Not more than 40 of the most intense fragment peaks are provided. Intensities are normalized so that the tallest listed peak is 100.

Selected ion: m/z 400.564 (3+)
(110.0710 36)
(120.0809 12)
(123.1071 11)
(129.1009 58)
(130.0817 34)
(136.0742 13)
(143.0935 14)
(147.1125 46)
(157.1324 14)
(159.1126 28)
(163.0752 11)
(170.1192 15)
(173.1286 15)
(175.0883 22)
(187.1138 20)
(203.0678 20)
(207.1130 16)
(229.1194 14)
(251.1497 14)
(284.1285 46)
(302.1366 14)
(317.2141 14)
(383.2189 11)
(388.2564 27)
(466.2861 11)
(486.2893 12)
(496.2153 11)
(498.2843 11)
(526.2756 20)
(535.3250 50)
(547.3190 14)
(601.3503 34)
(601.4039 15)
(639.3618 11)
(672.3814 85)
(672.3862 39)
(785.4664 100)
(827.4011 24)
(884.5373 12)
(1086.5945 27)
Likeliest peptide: IDSVLHFAGLK
Confidence: 0.95
Calculated mass: 1198.6710 Da
Cleavages seen: 9 of 10
Residues whose order the peaks leave open: G9-L10
Marked peaks:
(110.0710 36) = imm. H
(120.0809 12) = imm. F
(123.1071 11) = ?
(129.1009 58) = y(1)-H2O
(130.0817 34) = ?
(136.0742 13) = ?
(143.0935 14) = ?
(147.1125 46) = y(1)
(157.1324 14) = ?
(159.1126 28) = y(3)++
(163.0752 11) = ?
(170.1192 15) = ?
(173.1286 15) = ?
(175.0883 22) = ?
(187.1138 20) = ?
(203.0678 20) = internal DS
(207.1130 16) = ?
(229.1194 14) = b(2)
(251.1497 14) = internal LH
(284.1285 46) = ?
(302.1366 14) = internal DSV
(317.2141 14) = y(3)
(383.2189 11) = ?
(388.2564 27) = y(4)
(466.2861 11) = ?
(486.2893 12) = y(9)++
(496.2153 11) = ?
(498.2843 11) = ?
(526.2756 20) = ?
(535.3250 50) = y(5)
(547.3190 14) = ?
(601.3503 34) = ?
(601.4039 15) = ?
(639.3618 11) = ?
(672.3814 85) = y(6)
(672.3862 39) = ?
(785.4664 100) = y(7)
(827.4011 24) = ?
(884.5373 12) = y(8)
(1086.5945 27) = y(10)

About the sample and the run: Digestion: trypsin.